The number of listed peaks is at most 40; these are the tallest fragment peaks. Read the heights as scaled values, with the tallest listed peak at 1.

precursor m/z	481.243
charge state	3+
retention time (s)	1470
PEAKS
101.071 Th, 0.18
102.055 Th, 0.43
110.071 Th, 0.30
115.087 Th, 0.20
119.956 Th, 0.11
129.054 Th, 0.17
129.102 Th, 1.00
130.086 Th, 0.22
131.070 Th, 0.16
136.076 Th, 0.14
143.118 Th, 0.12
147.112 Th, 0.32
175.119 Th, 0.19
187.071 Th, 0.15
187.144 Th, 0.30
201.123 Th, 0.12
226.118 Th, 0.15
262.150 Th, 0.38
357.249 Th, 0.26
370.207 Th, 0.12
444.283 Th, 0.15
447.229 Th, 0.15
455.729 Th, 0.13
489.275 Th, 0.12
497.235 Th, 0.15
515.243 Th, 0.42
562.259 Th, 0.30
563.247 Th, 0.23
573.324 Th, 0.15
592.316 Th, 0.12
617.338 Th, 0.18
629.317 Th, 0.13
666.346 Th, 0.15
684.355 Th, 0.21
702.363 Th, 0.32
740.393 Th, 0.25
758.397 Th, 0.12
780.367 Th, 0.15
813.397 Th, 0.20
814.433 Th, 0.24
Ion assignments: imm Q = 101.071, imm E = 102.055, y1-H2O = 129.102, y1-NH3 = 130.086, y1 = 147.112, y3 = 357.249, y4 = 444.283, y8-NH3 2+ = 455.729, b5-H2O = 497.235, b5 = 515.243, y5 = 573.324, y6-H2O = 684.355, y6 = 702.363, y7-NH3 = 813.397
Potential peptides: {"KAEGEPQEESPLK": "high, 99%"}
Chemical formula: C61H100N16O24; Intensity explained: 47%; Backbone bonds with an ion: 6 of 12; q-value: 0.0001; From protein: Bcl-2-associated transcription factor 1 (BCLAF1, Q9NYF8); Protein positions: 168-180; Organism: Homo sapiens; Observed mass: 1440.707 Da; Stretches of unproven order: K1-E5, P6-Q7, P11-L12

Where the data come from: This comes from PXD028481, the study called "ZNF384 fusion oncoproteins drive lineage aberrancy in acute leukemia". This sample is of Homo sapiens origin. Digestion protease: trypsin. Instrument: Q Exactive (fragmentation by HCD).